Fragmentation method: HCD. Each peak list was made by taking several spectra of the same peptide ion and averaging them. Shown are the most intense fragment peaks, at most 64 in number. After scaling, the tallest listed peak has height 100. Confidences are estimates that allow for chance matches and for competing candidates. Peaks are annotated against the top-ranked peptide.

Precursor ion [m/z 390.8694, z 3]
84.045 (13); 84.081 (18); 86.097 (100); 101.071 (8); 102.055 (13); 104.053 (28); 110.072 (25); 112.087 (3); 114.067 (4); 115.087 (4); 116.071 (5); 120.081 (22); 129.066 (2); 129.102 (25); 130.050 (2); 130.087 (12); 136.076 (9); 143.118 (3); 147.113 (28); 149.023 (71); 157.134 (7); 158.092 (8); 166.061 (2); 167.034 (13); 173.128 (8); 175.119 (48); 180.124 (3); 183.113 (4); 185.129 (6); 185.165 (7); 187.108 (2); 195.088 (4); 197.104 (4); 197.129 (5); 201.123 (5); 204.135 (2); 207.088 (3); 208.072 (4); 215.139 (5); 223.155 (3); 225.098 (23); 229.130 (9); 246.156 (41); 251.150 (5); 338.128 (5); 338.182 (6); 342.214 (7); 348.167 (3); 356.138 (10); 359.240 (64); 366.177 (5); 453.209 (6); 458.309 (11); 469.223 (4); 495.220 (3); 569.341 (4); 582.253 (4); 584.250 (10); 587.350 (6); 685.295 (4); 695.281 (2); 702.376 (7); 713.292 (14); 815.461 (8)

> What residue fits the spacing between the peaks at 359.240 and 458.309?
Measured gap 99.069 versus residue mass 99.068: a match to valine (V).

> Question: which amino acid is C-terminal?
R = arginine.

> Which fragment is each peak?
175.12  y1 +R
246.16  y2 +A
359.24  y3 +I
180.12  y3++
458.31  y4 +V
587.35  y5 +E
702.38  y6 +D
815.46  y7 +L
356.14  b3 +MSH
469.22  b4 +L
584.25  b5 +D
713.29  b6 +E
158.09  y1-NH3
229.13  y2-NH3
342.21  y3-NH3
569.34  y5-H2O
338.13  b3-H2O
695.28  b6-H2O
685.30  a6
157.13  int. IA-CO
185.13  int. IA
197.10  int. SH-CO
207.09  int. SH-H2O
223.16  int. HL-CO
225.10  int. SH
251.15  int. HL
338.18  int. SHL
366.18  int. HLD
453.21  int. SHLD
495.22  int. HLDE
84.05  immonium E-H2O
86.10  immonium L/I
102.06  immonium E
104.05  immonium M
110.07  immonium H
112.09  immonium R-NH3

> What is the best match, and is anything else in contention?
MSHLDEVIAR, 99%

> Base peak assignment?
The identity of the m/z 86.097 peak is immonium L/I: the immonium ion of leucine or isoleucine.